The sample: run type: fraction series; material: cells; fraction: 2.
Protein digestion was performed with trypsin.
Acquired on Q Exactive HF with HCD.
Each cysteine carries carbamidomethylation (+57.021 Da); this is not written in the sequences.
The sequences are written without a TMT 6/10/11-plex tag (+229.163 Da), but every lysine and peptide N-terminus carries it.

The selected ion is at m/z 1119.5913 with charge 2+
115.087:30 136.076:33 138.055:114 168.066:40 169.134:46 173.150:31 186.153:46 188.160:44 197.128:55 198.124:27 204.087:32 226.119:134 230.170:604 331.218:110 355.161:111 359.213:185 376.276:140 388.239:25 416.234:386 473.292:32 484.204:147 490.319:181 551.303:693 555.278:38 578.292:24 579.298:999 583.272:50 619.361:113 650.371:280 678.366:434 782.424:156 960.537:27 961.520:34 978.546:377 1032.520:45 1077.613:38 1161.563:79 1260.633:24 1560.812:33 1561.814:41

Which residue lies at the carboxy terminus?
Residue: lysine (K).

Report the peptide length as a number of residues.
It contains 15 residues.

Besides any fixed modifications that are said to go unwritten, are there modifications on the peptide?
No, nothing to report.

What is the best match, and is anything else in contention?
{"EGYVPQEEVPVYENK": 0.99}

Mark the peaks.
136.076 = imm. Y, 169.134 = internal VP-CO, 197.128 = internal VP, 198.124 = internal PQ-CO, 226.119 = internal PQ, 230.170 = tag ion, 331.218 = a_1+, 355.161 = internal PQE, 359.213 = b_1+, 376.276 = y_1+, 388.239 = a_2+, 416.234 = b_2+, 473.292 = y_2-NH3+, 484.204 = internal PQEE, 490.319 = y_2+, 551.303 = a_3+, 579.298 = b_3+, 583.272 = internal PQEEV, 619.361 = y_3+, 650.371 = a_4+, 678.366 = b_4+, 782.424 = y_4+, 960.537 = y_6-H2O+, 961.520 = y_6-NH3+, 978.546 = y_6+, 1032.520 = b_7+, 1077.613 = y_7+, 1161.563 = b_8+, 1260.633 = b_9+, 1560.812 = y_11+, 1561.814 = y_11+ isotope